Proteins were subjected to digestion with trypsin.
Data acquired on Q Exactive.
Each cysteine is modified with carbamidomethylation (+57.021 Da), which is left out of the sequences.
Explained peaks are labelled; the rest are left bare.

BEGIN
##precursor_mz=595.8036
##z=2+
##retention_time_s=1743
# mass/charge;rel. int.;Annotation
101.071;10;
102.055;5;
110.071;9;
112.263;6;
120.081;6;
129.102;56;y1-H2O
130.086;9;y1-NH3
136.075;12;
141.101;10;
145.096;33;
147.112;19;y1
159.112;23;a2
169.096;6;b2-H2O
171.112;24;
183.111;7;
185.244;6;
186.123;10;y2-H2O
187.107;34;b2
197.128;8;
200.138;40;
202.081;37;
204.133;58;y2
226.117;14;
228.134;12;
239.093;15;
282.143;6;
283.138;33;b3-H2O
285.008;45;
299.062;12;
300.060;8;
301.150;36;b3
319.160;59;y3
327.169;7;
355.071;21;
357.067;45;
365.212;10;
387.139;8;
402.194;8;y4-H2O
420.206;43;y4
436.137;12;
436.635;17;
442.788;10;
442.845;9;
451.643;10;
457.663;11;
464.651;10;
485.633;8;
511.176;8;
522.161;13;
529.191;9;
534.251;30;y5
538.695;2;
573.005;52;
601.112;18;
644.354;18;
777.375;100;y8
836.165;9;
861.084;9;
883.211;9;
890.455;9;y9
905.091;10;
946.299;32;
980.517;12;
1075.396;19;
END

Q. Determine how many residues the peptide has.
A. Its length is 12 residues.

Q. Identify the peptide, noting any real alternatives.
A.
1. VSNLGSVNTN[Deamidated]GK: 99%

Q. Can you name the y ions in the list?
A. y1, y2, y3, y4, y5, y8 and y9.